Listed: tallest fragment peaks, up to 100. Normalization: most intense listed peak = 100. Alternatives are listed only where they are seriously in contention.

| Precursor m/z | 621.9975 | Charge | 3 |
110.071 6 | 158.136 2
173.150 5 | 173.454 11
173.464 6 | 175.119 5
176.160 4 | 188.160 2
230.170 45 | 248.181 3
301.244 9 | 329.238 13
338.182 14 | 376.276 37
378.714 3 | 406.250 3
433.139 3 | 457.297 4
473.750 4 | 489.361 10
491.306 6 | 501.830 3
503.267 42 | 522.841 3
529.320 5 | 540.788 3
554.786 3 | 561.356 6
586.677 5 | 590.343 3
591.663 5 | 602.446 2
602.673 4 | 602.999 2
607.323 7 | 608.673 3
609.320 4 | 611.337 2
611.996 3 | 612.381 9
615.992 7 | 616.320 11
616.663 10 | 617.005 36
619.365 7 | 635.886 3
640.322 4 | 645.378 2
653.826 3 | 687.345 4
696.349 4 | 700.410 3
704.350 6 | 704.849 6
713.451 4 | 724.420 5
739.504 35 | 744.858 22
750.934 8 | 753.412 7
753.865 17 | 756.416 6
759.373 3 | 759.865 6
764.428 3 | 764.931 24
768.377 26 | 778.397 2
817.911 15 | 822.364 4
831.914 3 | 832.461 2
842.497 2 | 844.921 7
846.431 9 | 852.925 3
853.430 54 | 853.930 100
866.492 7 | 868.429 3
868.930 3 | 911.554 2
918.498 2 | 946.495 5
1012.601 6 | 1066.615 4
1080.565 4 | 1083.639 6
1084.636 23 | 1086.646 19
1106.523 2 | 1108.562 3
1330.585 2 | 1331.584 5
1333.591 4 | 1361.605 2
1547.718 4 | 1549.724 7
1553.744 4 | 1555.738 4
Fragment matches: no ion series assigned
Top candidate: none found
Measured neutral mass: 1862.971 Da

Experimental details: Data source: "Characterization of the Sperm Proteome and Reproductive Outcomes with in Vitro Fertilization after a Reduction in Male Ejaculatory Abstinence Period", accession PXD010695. Sample: Homo sapiens. Experimental condition: material: sperm from semen; clinical group: normal. Protease for the digest: trypsin. Instrument: Orbitrap Fusion (fragmentation by HCD).